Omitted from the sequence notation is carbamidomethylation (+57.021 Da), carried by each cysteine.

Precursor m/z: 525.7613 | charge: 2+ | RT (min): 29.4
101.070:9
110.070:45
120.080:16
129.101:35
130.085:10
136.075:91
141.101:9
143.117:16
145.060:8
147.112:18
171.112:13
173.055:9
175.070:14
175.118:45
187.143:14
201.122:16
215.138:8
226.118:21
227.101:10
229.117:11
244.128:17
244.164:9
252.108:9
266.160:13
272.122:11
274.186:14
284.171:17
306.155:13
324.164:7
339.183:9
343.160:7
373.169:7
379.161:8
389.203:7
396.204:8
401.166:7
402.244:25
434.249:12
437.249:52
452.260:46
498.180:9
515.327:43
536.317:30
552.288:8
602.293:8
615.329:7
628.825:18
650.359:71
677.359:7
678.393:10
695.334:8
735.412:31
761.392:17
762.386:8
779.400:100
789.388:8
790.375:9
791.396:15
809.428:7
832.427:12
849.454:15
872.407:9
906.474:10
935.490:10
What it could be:
* N[Deamidated]GVENVYVR, probability 99%
Chemical formula: C45H71N13O16; Precursor error: -5.8 ppm; Matched intensity: 45%; Bond coverage: 8 of 8; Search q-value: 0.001
Peaks accounted for: 136.075 [imm(Y)]; 145.060 [a2]; 173.055 [b2]; 175.118 [y1]; 201.122 [int VE-CO]; 229.117 [int VE]; 244.128 [a3]; 272.122 [b3]; 274.186 [y2]; 343.160 [int VEN]; 373.169 [a4]; 401.166 [b4]; 437.249 [y3]; 498.180 [b5-NH3]; 536.317 [y4]; 650.359 [y5]; 761.392 [y6-H2O]; 779.400 [y6]; 935.490 [y8]

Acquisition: Source organism: Flavobacterium johnsoniae UW101. Experimental condition: strain: UW101; material: soluble fraction; extract: SDS-PAGE gel bands, trypsin digest. Proteins were cut into peptides with trypsin. Spectrometer: Orbitrap Fusion Lumos.